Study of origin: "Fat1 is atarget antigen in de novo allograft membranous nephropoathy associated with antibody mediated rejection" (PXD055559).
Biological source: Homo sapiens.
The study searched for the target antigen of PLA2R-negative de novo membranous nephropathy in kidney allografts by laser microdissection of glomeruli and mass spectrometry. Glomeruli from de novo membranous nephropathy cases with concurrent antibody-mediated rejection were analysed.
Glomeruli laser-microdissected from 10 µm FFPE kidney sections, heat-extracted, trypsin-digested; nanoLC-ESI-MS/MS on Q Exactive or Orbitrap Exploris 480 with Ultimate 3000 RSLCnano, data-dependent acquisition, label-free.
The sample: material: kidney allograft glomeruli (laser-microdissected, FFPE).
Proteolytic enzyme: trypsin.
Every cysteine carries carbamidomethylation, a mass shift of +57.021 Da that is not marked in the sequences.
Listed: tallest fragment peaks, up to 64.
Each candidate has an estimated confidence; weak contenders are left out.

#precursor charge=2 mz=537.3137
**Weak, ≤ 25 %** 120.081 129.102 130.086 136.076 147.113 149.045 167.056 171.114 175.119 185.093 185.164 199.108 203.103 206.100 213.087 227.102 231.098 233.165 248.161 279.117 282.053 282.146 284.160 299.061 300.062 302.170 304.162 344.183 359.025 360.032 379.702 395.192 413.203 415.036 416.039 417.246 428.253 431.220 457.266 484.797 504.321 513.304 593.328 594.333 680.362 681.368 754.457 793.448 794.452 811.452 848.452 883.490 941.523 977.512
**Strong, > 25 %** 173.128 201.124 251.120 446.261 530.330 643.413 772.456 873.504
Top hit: SLTEILLER - firm, 99%
Mods: none | Calculated monoisotopic mass: 1072.6128 Da | Error: +0.0 ppm | Explained intensity: 53% | Bonds covered: 7 of 8 | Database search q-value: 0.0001 | Residues whose order the peaks leave open: S1-L2
What each peak is:
  175.119 y1
  304.162 y2
  417.246 y3
  530.330 y4
  643.413 y5
  772.456 y6
  873.504 y7
  201.124 b2
  302.170 b3
  513.304 y4-NH3
  428.253 y7-H2O^2
  484.797 y8-H2O^2
  284.160 b3-H2O
  413.203 b4-H2O
  173.128 a2
  203.103 int(TE-CO)
  213.087 int(TE-H2O)
  231.098 int(TE)
  344.183 int(LTE)
  457.266 int(LTEI)
Probable co-eluting peptide: MFLSFPTTK (2+), giving y1 147.113, y2 248.161, b2 279.117, y4 446.261, y5 593.328, y6 680.362, y7 793.448